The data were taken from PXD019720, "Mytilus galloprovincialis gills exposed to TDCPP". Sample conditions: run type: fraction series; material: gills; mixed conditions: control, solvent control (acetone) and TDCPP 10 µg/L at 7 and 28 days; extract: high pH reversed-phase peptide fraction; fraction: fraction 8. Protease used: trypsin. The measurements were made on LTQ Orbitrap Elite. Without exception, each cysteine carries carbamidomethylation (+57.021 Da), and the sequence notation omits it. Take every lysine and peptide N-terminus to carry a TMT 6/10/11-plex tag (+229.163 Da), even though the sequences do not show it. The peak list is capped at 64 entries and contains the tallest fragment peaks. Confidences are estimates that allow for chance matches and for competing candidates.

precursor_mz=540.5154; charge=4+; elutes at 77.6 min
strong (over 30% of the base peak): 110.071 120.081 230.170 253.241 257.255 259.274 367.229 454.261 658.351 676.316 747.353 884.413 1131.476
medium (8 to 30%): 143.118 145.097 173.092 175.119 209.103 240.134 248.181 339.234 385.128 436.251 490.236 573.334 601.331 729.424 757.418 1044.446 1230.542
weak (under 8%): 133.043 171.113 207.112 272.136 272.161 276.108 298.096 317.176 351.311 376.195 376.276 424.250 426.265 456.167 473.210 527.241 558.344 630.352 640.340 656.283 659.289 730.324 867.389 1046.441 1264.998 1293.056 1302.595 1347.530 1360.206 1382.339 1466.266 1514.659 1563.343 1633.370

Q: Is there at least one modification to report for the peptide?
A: None.

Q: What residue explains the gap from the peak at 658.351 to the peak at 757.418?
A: The step is 99.067; valine (V) has residue mass 99.068 and matches it.

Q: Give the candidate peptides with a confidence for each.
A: HSFGVTAVSCHAWNSNR [almost certain]

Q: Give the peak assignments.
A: H immonium 110.071, F immonium 120.081, C(cam) immonium 133.043, int AV-CO 143.118, int TA-CO 145.097, int AV 171.113, int TA 173.092, y1 175.119, int HA 209.103, whole tag 230.170, y2-NH3 272.136, int VTA 272.161, int CH 298.096, a1 339.234, b1 367.229, y3 376.195, int SCH 385.128, a2 426.265, b2-H2O 436.251, b2 454.261, int SCHA 456.167, y4-NH3 473.210, y4 490.236, a3 573.334, b3 601.331, a4 630.352, b4-H2O 640.340, b4 658.351, y5-NH3 659.289, y5 676.316, a5 729.424, y6-NH3 730.324, y6 747.353, b5 757.418, y7-NH3 867.389, y7 884.413, y8 1044.446, y9 1131.476, y10 1230.542